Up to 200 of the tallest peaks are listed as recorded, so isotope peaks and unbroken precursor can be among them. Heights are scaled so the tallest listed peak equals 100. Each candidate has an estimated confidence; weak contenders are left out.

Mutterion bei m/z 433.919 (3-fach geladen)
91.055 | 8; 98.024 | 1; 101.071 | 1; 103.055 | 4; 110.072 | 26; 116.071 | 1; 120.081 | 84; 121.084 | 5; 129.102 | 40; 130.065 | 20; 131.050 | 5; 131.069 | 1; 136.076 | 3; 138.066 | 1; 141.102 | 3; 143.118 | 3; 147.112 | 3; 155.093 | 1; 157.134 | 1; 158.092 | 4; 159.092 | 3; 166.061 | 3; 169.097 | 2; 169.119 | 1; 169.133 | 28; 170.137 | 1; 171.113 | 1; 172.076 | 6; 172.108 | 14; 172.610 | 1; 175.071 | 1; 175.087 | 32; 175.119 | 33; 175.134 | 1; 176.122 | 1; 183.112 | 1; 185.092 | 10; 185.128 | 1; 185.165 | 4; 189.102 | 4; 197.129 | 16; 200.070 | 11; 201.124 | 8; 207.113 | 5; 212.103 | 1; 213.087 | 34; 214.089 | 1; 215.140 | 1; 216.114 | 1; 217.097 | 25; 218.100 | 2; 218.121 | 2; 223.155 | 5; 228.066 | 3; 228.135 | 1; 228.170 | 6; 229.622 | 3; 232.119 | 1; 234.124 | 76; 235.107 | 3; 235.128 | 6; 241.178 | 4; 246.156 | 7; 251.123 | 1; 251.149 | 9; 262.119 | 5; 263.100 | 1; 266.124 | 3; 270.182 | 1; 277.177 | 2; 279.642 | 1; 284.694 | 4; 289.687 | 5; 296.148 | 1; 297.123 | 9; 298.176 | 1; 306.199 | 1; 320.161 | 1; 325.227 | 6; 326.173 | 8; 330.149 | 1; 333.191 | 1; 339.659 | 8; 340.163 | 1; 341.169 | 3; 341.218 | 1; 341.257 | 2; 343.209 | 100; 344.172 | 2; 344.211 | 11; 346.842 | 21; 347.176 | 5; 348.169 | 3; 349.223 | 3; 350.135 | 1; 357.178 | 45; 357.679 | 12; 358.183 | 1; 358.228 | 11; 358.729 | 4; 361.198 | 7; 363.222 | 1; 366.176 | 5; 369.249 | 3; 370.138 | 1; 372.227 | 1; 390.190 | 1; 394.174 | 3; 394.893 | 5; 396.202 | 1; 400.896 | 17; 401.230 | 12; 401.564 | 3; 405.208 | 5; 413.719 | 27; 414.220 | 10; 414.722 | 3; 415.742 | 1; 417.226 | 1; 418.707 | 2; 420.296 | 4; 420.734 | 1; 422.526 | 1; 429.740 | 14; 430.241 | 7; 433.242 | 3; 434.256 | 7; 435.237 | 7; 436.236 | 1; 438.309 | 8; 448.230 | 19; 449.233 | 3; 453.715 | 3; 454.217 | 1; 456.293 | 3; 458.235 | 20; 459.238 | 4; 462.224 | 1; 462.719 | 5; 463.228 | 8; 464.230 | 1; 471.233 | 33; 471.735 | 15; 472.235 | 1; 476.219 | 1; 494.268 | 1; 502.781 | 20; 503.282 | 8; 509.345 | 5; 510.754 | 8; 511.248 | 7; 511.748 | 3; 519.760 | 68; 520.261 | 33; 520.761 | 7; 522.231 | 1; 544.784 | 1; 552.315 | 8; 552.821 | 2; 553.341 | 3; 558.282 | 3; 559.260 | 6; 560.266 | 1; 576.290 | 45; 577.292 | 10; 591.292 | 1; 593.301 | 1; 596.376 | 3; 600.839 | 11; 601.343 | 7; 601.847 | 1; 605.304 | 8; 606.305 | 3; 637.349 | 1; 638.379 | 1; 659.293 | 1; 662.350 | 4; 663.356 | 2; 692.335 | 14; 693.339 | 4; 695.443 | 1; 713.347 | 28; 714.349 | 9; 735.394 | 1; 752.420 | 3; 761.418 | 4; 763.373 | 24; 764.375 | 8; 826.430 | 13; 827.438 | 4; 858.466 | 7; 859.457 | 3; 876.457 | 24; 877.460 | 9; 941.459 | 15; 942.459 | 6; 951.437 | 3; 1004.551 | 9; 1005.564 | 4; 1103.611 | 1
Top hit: VPVKLASFDPAR
Confidence: confident, 99%
Close rivals: none in contention
Chemical formula: C60H98N16O16
From protein: Metallo-mystery pair system four-Cys motif protein (F7D13_10780, A0ABX6EIG4)
Position in protein: 267-278
Measured neutral mass: 1298.735 Da
Fragment assignments:
175.119: y1
246.156: y2
343.209: y3
172.108: y3²⁺
458.235: y4
229.622: y4²⁺
605.304: y5
692.335: y6
763.373: y7
876.457: y8
1004.551: y9
502.781: y9²⁺
1103.611: y10
552.315: y10²⁺
600.839: y11²⁺
400.896: y11³⁺
197.129: b2
695.443: b7
158.092: y1-NH3
494.268: y9-NH3²⁺
169.133: a2
341.257: int VKL
350.135: int SFD
438.309: int PVKL
509.345: int PVKLA
596.376: int PVKLAS
120.081: imm(F)
121.084: imm(F) isotope
170.137: a2 isotope
172.610: y3²⁺ isotope
176.122: y1 isotope
344.211: y3 isotope
401.230: y11³⁺ isotope
401.564: y11³⁺ 2nd isotope
459.238: y4 isotope
503.282: y9²⁺ isotope
552.821: y10²⁺ isotope
601.343: y11²⁺ isotope
601.847: y11²⁺ 2nd isotope
606.305: y5 isotope
693.339: y6 isotope
764.375: y7 isotope
877.460: y8 isotope

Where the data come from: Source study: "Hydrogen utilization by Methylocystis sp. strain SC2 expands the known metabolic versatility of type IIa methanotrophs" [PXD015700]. The sample was taken from Methylocystis hydrogenophila. Sample conditions: strain: SC2; material: cells. The digesting enzyme was trypsin. Mass spectrometer: Q Exactive.